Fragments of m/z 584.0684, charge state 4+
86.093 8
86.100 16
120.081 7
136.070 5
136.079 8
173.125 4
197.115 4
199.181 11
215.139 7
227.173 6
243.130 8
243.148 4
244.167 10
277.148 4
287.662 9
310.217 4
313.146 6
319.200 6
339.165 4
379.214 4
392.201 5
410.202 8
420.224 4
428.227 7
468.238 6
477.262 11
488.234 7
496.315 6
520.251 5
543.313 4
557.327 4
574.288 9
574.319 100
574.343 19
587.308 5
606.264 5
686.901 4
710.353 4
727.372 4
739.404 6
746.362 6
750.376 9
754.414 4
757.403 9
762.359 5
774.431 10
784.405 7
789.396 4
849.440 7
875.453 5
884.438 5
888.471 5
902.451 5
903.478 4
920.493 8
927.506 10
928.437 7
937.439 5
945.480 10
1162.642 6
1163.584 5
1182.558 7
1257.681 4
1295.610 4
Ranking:
  ILTSVDQYLELIGNSLPGTTAK (0.90)
Elemental formula: C104H173N25O35; Monoisotopic mass: 2332.2526 Da; Precursor mass error: -3.5 ppm; Explained intensity: 43%; Bonds covered: 8 of 21; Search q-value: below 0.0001; Protein: Protein Niban 2 (NIBAN2, Q96TA1); Order taken from the database: T3-Q7, Y8-I12, S15-L16, G18-T19, T20-K22
Annotation: 574.319 y6; 199.181 a2; 477.262 y5; 774.431 y8; 945.480 y10; 757.403 b7; 287.662 y6^2; 86.093 imm L/I; 215.139 internal LT; 496.315 b5-H2O; 227.173 b2; 319.200 y3; 739.404 b7-H2O; 902.451 b8-H2O; 888.471 y9; 379.214 y8-NH3^2; 1257.681 b11-H2O; 310.217 b3-H2O

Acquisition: The analysed material came from Homo sapiens. The enzyme used for digestion was trypsin. Mass spectrometer used: TripleTOF 5600.